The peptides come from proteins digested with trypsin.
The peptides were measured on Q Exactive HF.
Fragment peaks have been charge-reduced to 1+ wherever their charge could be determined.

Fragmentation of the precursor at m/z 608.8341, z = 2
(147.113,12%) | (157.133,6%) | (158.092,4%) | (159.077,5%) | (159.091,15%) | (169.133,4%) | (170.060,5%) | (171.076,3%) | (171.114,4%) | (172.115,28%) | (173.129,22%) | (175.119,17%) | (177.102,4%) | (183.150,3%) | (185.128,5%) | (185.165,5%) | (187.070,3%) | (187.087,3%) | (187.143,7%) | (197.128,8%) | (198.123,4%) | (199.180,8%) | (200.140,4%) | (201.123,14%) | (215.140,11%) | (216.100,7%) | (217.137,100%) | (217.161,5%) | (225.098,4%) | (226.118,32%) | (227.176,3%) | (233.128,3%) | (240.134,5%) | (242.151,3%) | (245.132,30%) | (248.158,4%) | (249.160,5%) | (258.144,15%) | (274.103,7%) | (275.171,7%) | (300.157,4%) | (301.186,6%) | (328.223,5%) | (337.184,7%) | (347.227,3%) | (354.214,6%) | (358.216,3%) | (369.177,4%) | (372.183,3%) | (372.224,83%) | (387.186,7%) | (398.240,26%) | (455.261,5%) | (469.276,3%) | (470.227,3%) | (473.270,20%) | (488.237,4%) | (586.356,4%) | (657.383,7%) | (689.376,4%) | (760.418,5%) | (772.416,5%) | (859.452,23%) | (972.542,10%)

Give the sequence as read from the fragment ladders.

Precursor (2+) at m/z 608.8341: neutral mass 1215.654 Da.

y fragments, read from the C-terminus, starting with one water and one proton (19.018):
y1 147.113: +128.095 = K
y2 275.171: +128.058 = Q
y3 372.224: +97.053 = P
y4 473.270: +101.046 = T
y5 586.356: +113.086 = L/I
y? 772.416: +186.060 = a gap that may be W, or A + D, or E + G (this step gives no order)
y? 859.452: +87.036 = S
y? 972.542: +113.090 = L/I
From the final y ion to the whole peptide (MH+): 244.12 = a gap that may be F + P, or L/I + M (this step gives no order)

b ions read from the N-terminal end; the starting point is a proton (1.007):
b2 245.132: +244.125 = a gap that may be F + P, or L/I + M (this step gives no order)
b3 358.216: +113.084 = L/I

Partial sequence: <gap 244.125>LS<gap 186.060>LTPQK. Leu and Ile weigh the same, so both are written L.

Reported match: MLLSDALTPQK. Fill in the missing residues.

244.125 Da is ML, whose residues add up to 244.125.
186.060 Da is DA, whose residues add up to 186.064.
Total: 1215.653 Da calculated, 1215.654 Da from the precursor.

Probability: 0.99
Peak assignments:
y1	147.113
y2	275.171
y3	372.224
y4	473.270
y5	586.356
y7	772.416
y8	859.452
y9	972.542
b2	245.132
b3	358.216
y2-NH3	258.144
y3-H2O	354.214
y4-H2O	455.261
a2	217.137
int(AL-CO)	157.133
int(DA-CO)	159.077
int(LS-CO)	173.129
int(AL)	185.128
int(DA)	187.070
int(LT-CO)	187.143
int(LT-H2O)	197.128
int(PQ-CO)	198.123
int(LL-CO)	199.180
int(LS)	201.123
int(LT)	215.140
int(PQ)	226.118
int(LL)	227.176
int(SDA)	274.103
int(DAL)	300.157
int(LSDA)	387.186